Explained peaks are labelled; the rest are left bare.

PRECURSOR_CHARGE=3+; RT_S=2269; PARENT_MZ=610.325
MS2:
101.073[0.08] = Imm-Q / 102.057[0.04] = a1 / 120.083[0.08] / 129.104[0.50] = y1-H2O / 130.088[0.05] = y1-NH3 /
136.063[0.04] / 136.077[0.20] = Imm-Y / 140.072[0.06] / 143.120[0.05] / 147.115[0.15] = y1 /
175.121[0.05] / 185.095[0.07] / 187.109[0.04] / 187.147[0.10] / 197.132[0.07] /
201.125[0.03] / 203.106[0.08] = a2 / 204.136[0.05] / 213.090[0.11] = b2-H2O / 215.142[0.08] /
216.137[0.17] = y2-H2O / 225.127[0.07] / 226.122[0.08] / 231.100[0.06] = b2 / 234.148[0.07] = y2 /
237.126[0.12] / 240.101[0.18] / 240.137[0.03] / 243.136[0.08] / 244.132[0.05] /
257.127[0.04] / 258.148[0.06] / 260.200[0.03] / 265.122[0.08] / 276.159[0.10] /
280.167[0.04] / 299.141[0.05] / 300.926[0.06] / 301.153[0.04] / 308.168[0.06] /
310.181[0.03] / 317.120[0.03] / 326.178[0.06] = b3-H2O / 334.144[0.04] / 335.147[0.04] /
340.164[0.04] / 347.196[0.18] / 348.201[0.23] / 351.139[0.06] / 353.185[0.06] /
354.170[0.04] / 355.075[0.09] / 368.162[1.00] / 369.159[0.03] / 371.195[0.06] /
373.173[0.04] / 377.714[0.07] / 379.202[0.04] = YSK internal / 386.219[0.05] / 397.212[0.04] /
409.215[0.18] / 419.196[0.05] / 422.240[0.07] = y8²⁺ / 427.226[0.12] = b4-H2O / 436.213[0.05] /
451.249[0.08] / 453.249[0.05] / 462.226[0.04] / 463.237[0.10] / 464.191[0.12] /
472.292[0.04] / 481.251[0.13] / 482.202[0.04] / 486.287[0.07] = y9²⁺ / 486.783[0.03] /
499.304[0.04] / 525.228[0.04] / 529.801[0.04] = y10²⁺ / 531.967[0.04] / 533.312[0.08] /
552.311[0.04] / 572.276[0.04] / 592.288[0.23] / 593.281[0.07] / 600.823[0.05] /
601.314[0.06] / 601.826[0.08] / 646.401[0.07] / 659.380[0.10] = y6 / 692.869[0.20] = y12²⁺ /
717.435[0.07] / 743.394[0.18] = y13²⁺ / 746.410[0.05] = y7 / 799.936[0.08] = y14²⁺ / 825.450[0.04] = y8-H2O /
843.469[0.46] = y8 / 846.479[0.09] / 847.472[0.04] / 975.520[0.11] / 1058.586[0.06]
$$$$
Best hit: ETLTYYSKPSPSQLSK - 99%
Formula: C82H129N19O28
Monoisotopic mass: 1827.9254 Da
Backbone bonds with an ion: 10 of 15
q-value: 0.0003
Protein: Putative transcriptional regulator (NifA/NtrC family), LevR (BTBSAS_40058, A0A1D2KTN0)
Position in protein: 890-905
Organism: Brochothrix thermosphacta
Precursor neutral mass: 1827.953 Da
Residues the ladder does not order: E1-T2, P11-L14

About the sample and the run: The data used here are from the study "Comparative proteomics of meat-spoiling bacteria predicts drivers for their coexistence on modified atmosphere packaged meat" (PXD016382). Sample conditions: material: bacterial cells; medium: meat simulation medium; time: exponential growth phase. The sample was digested using trypsin. Spectra from Q Exactive HF-X, fragmentation method HCD.